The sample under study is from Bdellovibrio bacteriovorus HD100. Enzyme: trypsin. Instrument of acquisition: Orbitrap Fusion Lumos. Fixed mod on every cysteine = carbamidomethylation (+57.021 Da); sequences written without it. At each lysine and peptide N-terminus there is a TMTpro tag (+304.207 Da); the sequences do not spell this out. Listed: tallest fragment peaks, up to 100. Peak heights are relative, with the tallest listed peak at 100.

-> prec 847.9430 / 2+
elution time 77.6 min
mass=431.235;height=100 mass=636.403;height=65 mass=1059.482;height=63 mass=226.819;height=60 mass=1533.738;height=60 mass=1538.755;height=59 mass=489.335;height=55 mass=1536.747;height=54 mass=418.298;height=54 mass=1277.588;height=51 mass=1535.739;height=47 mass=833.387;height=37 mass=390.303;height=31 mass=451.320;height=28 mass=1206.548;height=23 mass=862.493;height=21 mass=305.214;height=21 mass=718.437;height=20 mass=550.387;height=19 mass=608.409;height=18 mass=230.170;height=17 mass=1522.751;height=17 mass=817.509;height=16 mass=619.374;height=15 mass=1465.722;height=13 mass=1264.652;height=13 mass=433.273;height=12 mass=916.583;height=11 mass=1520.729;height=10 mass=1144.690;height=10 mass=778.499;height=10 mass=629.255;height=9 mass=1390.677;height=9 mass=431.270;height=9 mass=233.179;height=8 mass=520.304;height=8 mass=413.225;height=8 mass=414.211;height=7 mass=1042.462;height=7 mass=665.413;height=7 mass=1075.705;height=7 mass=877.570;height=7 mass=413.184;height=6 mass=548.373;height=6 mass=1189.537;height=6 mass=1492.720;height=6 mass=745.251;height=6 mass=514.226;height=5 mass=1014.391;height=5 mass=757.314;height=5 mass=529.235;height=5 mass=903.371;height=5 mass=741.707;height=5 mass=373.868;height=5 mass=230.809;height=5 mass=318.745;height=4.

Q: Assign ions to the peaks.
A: y3+ 431.235, b3+ 636.403, y8+ 1059.482, b2+ 489.335, b1+ 418.298, y10+ 1277.588, y6+ 833.387, a1+ 390.303, y9+ 1206.548, b5+ 862.493, tag ion 305.214, a3+ 608.409, b8+ 1264.652, PEWTD internal 629.255, y3-H2O+ 413.225, y3-NH3+ 414.211, y8-NH3+ 1042.462, PEW internal 413.184, PEWT internal 514.226, PEWTDQ internal 757.314, y4-NH3+ 529.235

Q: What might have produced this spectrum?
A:
  LAFPEWTDQQR, near certain

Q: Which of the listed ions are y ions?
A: y3, y6, y8, y9 and y10.

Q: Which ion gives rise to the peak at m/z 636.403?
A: The ion b3+ gives the peak at m/z 636.403; it corresponds to the first 3 residues (LAF), charge 1+.

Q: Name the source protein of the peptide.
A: Lipid A biosynthesis lauroyl acyltransferase (msbB, Q6MMX3), residues 52 to 62.